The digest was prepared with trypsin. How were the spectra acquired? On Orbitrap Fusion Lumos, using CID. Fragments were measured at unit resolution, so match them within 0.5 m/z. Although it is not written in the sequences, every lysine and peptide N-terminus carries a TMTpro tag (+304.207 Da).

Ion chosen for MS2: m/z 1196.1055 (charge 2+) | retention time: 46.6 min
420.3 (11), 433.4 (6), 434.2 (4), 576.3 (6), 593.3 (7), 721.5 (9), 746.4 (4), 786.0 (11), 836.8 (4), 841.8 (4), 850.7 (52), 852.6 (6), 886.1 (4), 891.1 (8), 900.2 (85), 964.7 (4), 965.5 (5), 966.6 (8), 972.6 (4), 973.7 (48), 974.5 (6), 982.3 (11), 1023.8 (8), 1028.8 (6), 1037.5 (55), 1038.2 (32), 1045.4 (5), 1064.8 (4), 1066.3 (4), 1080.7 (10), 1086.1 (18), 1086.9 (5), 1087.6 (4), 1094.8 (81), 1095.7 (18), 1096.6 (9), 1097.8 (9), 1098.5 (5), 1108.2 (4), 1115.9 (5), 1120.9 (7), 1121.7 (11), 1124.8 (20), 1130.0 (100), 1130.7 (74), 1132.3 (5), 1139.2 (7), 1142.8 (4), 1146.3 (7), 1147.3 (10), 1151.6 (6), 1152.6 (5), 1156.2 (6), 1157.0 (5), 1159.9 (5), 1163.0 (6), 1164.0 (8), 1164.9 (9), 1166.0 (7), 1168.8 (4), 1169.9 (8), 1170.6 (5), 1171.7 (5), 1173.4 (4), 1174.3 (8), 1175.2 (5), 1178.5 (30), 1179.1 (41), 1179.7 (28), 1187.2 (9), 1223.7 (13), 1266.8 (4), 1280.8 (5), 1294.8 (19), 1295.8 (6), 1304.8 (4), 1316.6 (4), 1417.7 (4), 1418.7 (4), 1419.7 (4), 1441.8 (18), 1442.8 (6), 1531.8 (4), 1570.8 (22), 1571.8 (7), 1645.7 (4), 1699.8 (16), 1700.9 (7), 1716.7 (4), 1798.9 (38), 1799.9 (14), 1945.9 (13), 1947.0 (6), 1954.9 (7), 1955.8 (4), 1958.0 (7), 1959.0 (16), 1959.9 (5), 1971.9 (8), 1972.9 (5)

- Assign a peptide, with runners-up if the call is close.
  #1 DKNEQAFEEVFQNAN [99%]

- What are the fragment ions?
  420.3 b1 | 576.3 y5-NH3 | 593.3 y5 | 721.5 b7^2 | 786.0 b8^2 | 850.7 b9^2 | 852.6 b2 | 900.2 b10^2 | 966.6 b3 | 973.7 b11^2 | 1037.5 b12^2 | 1094.8 b13^2 | 1095.7 b4 | 1096.6 b4 iso1 | 1130.0 b14^2 | 1187.2 precursor-H2O^2 | 1223.7 b5 | 1266.8 a6 | 1294.8 b6 | 1295.8 b6 iso1 | 1441.8 b7 | 1442.8 b7 iso1 | 1570.8 b8 | 1571.8 b8 iso1 | 1699.8 b9 | 1700.9 b9 iso1 | 1798.9 b10 | 1799.9 b10 iso1 | 1945.9 b11 | 1947.0 b11 iso1 | 1954.9 y14-NH3 | 1955.8 y14-NH3 iso1 | 1971.9 y14 | 1972.9 y14 iso1

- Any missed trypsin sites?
  Cleavage did not occur after K2; the total is 1.